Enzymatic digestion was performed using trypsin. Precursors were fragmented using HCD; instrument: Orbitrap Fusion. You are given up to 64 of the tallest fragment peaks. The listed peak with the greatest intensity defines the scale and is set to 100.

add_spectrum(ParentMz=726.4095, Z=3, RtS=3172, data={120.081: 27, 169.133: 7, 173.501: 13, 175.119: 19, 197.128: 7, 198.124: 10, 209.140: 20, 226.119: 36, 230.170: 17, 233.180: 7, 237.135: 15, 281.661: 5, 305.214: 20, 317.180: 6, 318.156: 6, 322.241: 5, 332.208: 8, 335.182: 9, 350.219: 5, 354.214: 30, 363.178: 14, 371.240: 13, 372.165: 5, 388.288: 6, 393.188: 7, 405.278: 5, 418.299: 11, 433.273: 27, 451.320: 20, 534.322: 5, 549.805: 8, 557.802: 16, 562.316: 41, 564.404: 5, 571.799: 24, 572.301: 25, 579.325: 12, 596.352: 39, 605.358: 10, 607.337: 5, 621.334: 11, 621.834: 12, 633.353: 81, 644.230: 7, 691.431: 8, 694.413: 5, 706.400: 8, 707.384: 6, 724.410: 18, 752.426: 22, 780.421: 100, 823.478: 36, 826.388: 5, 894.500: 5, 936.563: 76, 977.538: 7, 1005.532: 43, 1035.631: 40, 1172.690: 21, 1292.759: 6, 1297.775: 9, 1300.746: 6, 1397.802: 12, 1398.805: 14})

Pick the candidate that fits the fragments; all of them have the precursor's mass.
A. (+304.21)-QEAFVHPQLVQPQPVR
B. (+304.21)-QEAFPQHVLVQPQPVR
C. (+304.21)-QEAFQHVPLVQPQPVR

Candidate B: (+304.21)-QEAFPQHVLVQPQPVR.

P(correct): 99%
Peak labels: 120.081 imm(F), 169.133 internal PV-CO, 175.119 y1, 197.128 internal PV, 198.124 internal PQ-CO, 209.140 internal HV-CO, 226.119 internal PQ, 237.135 internal HV, 305.214 intact tag, 350.219 internal HVL, 354.214 y3-NH3, 363.178 internal PQH, 371.240 y3, 405.278 a1, 433.273 b1, 534.322 a2, 562.316 b2, 571.799 b7++, 572.301 b7++ iso1, 579.325 y5-NH3, 596.352 y5, 605.358 a3, 621.334 b8++, 621.834 b8++ iso1, 633.353 b3, 707.384 y6-NH3, 724.410 y6, 752.426 a4, 780.421 b4, 823.478 y7, 936.563 y8, 977.538 a6, 1005.532 b6, 1035.631 y9, 1172.690 y10, 1300.746 y11, 1397.802 y12, 1398.805 y12 iso1